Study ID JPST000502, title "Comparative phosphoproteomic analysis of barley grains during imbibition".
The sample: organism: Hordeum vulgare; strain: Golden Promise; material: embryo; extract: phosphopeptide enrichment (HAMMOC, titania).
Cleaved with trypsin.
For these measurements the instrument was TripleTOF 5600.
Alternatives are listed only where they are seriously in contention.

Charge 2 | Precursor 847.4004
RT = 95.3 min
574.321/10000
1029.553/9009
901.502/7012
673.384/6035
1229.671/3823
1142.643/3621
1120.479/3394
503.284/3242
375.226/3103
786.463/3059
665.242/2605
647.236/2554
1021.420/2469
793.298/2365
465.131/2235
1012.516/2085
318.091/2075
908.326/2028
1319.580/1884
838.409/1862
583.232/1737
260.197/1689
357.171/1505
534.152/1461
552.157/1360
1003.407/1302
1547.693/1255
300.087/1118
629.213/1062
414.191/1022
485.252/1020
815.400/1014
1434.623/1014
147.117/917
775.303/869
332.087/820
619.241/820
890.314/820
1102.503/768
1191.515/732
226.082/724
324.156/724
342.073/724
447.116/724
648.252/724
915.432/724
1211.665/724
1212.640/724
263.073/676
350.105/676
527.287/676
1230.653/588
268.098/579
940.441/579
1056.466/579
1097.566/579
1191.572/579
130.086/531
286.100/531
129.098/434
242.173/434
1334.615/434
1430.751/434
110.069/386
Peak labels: {"y1-NH3": 130.086, "y2": 260.197, "b3-H2O": 300.087, "b3": 318.091, "y3": 375.226, "b4-H2O": 447.116, "b4": 465.131, "y4": 503.284, "b5-H2O": 534.152, "b5": 552.157, "y5": 574.321, "b6-H2O": 647.236, "b6": 665.242, "y6": 673.384, "b7-H2O": 775.303, "y7": 786.463, "b7": 793.298, "precursor-CH4SO(2+)": 815.400, "precursor-H2O(2+)": 838.409, "b8-H2O": 890.314, "y8": 901.502, "b8": 908.326, "b9-H2O": 1003.407, "y9-NH3": 1012.516, "b9": 1021.420, "y9": 1029.553, "b10": 1120.479, "y10": 1142.643, "b11": 1191.515, "y11-H2O": 1211.665, "y11-NH3": 1212.640, "y11": 1229.671, "b12": 1319.580, "b13": 1434.623, "b14": 1547.693}
Top candidate: DSDM(ox)SLQDIVAQDIK
Confidence: 0.99
Theoretical neutral mass: 1692.7876 Da; Explained intensity: 81%; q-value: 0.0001; Precursor neutral mass: 1692.786 Da; Order taken from the database: D1-D3